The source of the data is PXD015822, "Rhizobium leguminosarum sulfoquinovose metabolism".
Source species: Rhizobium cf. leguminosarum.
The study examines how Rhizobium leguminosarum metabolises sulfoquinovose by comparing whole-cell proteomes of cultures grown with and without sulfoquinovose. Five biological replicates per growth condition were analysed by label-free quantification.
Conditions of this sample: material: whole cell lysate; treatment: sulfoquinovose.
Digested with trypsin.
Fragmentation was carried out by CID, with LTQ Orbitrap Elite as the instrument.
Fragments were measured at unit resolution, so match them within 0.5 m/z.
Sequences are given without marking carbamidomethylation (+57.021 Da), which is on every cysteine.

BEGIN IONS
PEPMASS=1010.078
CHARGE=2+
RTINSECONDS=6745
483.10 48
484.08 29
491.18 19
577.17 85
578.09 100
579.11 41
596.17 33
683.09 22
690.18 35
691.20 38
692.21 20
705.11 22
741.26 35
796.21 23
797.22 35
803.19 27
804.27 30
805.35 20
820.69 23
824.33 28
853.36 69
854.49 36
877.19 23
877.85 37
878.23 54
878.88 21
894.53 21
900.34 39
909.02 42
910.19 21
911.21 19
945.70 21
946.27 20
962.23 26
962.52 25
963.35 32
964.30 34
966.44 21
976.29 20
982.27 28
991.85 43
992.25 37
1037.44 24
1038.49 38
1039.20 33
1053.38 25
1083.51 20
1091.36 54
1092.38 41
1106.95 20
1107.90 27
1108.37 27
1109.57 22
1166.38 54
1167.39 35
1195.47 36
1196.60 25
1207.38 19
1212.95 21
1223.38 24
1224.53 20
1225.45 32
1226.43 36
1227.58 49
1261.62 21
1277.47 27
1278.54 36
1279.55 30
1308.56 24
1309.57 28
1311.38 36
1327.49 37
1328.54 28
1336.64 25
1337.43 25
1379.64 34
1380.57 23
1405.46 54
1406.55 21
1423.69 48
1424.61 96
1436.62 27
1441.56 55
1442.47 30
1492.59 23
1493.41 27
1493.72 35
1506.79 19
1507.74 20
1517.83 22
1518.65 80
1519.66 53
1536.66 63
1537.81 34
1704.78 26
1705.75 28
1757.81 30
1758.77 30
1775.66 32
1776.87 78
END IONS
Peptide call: APAESLAALSAALGLSLPAAPK
Confidence: 0.99
Not ruled out: none found
Calculated monoisotopic mass: 2018.1412 Da
Backbone bonds with an ion: 12 of 21
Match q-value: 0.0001
Source protein: Sarcosine oxidase subunit gamma (HLI17_04520, A0A7Y2R1K8)
Marked peaks: 1518.65 b17-H2O; 853.36 y9; 1536.66 b17; 1166.38 b13; 1519.66 b17-H2O iso1; 1423.69 b16; 483.10 y5; 1195.47 y13; 854.49 y9 iso1; 1167.39 b13 iso1; 690.18 y15 2+; 1379.64 y15; 964.30 b11-H2O; 1537.81 b17 iso1; 596.17 y6; 1757.81 b20-H2O; 1758.77 b20-H2O iso1; 1705.75 b19 iso1; 824.33 b9; 982.27 b11; 1108.37 y12; 1704.78 b19; 1196.60 y13 iso1; 1053.38 b12; 1336.64 b15; 1037.44 y11; 1308.56 y14; 1223.38 b14; 796.21 y8 or a9; 1380.57 y15 iso1; 966.44 y10; 1224.53 b14 iso1